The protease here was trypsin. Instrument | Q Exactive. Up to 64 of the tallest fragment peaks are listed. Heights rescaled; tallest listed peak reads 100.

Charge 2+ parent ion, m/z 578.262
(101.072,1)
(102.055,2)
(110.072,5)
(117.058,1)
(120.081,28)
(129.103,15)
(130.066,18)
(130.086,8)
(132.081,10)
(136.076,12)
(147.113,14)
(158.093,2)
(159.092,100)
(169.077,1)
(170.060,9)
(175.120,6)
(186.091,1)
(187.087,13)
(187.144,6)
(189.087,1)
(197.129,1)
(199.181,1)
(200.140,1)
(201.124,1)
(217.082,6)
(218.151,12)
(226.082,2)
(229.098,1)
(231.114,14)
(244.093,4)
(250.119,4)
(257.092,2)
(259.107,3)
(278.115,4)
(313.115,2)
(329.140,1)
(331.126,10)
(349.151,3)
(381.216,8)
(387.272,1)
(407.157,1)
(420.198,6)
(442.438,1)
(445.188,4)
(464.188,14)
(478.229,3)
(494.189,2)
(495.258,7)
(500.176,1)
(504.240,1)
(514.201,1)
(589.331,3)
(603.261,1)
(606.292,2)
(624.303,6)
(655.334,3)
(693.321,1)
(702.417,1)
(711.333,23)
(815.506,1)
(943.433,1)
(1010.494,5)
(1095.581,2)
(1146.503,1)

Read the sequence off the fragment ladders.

Neutral mass 1154.509 Da (precursor m/z 578.262, 2+).

y series from the C-terminal end, starting value H2O + H+ (19.018):
y1 147.113: +128.095 = K
y2 218.151: +71.038 = A
y3 381.216: +163.065 = Y
y4 495.258: +114.042 = N
y5 624.303: +129.045 = E
y6 711.333: +87.030 = S
Last y ion to MH+: 444.18 = residues left unassigned

b ions in order from the N-terminus, measured from a proton (1.007):
b2 259.107: +258.100 = a gap consistent with E + E
b3 445.188: +186.081 = W

Putting the steps together: <gap 258.100>WSENYAK. This is not a full sequence.

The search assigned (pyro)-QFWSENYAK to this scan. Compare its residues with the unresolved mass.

- (pyro)-QF: calculated 258.100, observed 258.100
The whole peptide comes to 1154.503 Da, against 1154.509 measured.

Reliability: near certain, 99%
Peak assignments: 159.092 = immonium W; 120.081 = immonium F; 711.333 = y6; 129.103 = y1-H2O; 231.114 = a2; 147.113 = y1; 218.151 = y2; 136.076 = immonium Y; 331.126 = internal SEN; 381.216 = y3; 130.086 = y1-NH3; 495.258 = y4; 624.303 = y5; 217.082 = internal SE; 250.119 = internal NY-CO; 278.115 = internal NY; 445.188 = b3; 244.093 = internal EN; 478.229 = y4-NH3; 259.107 = b2; 349.151 = internal NYA; 313.115 = internal SEN-H2O; 102.055 = immonium E; 226.082 = internal EN-H2O; 494.189 = internal SENY; 606.292 = y5-H2O; 693.321 = y6-H2O; 189.087 = internal SE-CO; 101.072 = immonium Q; 200.140 = y2-H2O; 201.124 = y2-NH3; 407.157 = internal ENY